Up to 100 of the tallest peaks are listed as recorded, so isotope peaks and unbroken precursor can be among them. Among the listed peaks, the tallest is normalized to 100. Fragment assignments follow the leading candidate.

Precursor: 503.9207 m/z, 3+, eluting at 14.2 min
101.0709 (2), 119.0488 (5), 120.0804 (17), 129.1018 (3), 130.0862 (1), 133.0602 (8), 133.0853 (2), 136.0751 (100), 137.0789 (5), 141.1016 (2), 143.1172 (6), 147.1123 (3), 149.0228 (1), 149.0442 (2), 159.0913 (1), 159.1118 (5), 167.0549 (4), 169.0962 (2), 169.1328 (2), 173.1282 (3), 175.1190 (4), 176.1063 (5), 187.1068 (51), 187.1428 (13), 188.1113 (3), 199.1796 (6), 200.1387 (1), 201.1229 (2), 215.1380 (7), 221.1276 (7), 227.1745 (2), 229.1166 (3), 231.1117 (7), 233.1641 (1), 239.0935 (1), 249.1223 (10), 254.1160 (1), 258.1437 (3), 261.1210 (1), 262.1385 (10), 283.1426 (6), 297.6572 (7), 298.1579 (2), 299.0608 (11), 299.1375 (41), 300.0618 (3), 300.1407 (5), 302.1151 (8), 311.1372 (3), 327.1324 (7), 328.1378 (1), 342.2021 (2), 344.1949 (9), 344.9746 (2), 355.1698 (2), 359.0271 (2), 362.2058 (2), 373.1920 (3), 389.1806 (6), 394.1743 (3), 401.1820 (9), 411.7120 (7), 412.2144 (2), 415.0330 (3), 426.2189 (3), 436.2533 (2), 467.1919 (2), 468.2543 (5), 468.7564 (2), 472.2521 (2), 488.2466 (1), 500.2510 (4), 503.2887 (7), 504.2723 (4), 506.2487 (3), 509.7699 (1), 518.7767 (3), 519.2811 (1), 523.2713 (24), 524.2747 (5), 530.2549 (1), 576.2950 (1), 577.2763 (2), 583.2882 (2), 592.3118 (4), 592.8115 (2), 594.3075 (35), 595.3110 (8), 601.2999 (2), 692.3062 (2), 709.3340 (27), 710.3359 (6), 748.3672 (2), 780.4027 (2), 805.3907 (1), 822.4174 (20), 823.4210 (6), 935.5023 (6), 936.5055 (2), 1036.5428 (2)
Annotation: 175.1190 -> y1 +R, 426.2189 -> y3 +GH[Carbamidomethyl], 523.2713 -> y4 +P, 262.1385 -> y4^2+, 594.3075 -> y5 +A, 297.6572 -> y5^2+, 709.3340 -> y6 +D, 355.1698 -> y6^2+, 822.4174 -> y7 +I, 411.7120 -> y7^2+, 935.5023 -> y8 +I, 468.2543 -> y8^2+, 1036.5428 -> y9 +T, 518.7767 -> y9^2+, 592.3118 -> y10^2+ +F, 327.1324 -> b2 +YY, 506.2487 -> y4-NH3, 577.2763 -> y5-NH3, 692.3062 -> y6-NH3, 805.3907 -> y7-NH3, 509.7699 -> y9-H2O^2+, 299.1375 -> a2, 141.1016 -> int. AP-CO, 169.0962 -> int. AP, 187.1428 -> int. TI-CO, 199.1796 -> int. II-CO, 201.1229 -> int. ID-CO, 215.1380 -> int. TI, 221.1276 -> int. FT-CO, 227.1745 -> int. II, 229.1166 -> int. ID, 231.1117 -> int. FT-H2O, 249.1223 -> int. FT, 283.1426 -> int. YF-CO, 311.1372 -> int. YF, 342.2021 -> int. IID, 344.1949 -> int. FTI-H2O, 362.2058 -> int. FTI, 120.0804 -> imm F, 136.0751 -> imm Y, 137.0789 -> imm Y iso1, 298.1579 -> y5^2+ iso1, 300.1407 -> a2 iso1, 328.1378 -> b2 iso1, 412.2144 -> y7^2+ iso1, 468.7564 -> y8^2+ iso1, 519.2811 -> y9^2+ iso1, 524.2747 -> y4 iso1, 592.8115 -> y10^2+ iso1, 595.3110 -> y5 iso1, 710.3359 -> y6 iso1, 823.4210 -> y7 iso1, 936.5055 -> y8 iso1
Ranking:
* YYFTIIDAPGH[Carbamidomethyl]R - 0.75
Neutral mass: 1508.740 Da

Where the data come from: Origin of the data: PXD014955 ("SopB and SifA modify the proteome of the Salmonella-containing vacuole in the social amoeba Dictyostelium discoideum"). Organisms in this study: Dictyostelium discoideum and Salmonella enterica subsp. enterica serovar Typhimurium str. 14028S. Experimental condition: fraction: gel slice 5. Cleavage enzyme: trypsin. Acquired on Q Exactive with HCD.